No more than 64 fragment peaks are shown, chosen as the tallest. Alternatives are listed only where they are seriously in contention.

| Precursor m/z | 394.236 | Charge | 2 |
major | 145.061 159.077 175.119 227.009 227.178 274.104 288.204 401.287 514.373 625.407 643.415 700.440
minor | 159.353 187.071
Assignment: SGELLLR
Chance of being right: 0.99
Mods: none | Cleavages seen: 6 of 6 | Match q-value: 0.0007 | Source protein: Protocadherin beta-2 (PCDHB2, Q9Y5E7) | Protein's organism: Homo sapiens | Stretches of unproven order: none
Annotation:
  514.37 y4
  401.29 y3
  145.06 b2
  175.12 y1
  288.20 y2
  643.42 y5
  700.44 y6
  274.10 b3
  625.41 y5-H2O
  227.18 internal LL
  159.08 internal GE-CO
  187.07 internal GE

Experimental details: Material from Homo sapiens was analysed. Cleavage enzyme: trypsin. Instrument = Orbitrap Exploris 480; fragmentation = HCD.